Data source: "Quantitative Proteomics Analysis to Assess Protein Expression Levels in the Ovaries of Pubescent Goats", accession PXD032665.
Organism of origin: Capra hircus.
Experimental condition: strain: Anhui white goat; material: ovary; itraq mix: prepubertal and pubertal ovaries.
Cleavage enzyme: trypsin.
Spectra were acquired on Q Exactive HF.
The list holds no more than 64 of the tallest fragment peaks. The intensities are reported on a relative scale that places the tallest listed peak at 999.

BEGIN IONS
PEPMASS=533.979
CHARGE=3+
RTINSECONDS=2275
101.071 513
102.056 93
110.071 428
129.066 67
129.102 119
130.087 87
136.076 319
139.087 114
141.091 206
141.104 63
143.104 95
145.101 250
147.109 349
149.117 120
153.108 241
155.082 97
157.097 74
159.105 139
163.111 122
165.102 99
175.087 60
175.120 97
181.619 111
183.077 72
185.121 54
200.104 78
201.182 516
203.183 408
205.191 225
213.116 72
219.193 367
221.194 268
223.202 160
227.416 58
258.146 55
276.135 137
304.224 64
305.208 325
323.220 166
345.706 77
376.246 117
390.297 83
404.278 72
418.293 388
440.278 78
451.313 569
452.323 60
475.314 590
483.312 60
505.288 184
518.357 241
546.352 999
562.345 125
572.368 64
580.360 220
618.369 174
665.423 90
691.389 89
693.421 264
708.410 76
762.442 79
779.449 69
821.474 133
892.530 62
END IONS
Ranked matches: {"(itraq8)-LGAFQAQEK(itraq8)": 0.99}
Formula: C58[13C]14H118N18[15N]2O20
Intensity explained: 42%
Cleavages seen: 8 of 8
Stretches of unproven order: none
Ions assigned:
101.07,imm. Q
102.06,imm. E
305.21,whole tag
345.71,y(3)-H2O++
390.30,a(1)
418.29,b(1)
451.31,y(1)
475.31,b(2)
518.36,a(3)
546.35,b(3)
562.35,y(2)-H2O
580.36,y(2)
665.42,a(4)
691.39,y(3)-NH3
693.42,b(4)
708.41,y(3)
779.45,y(4)
821.47,b(5)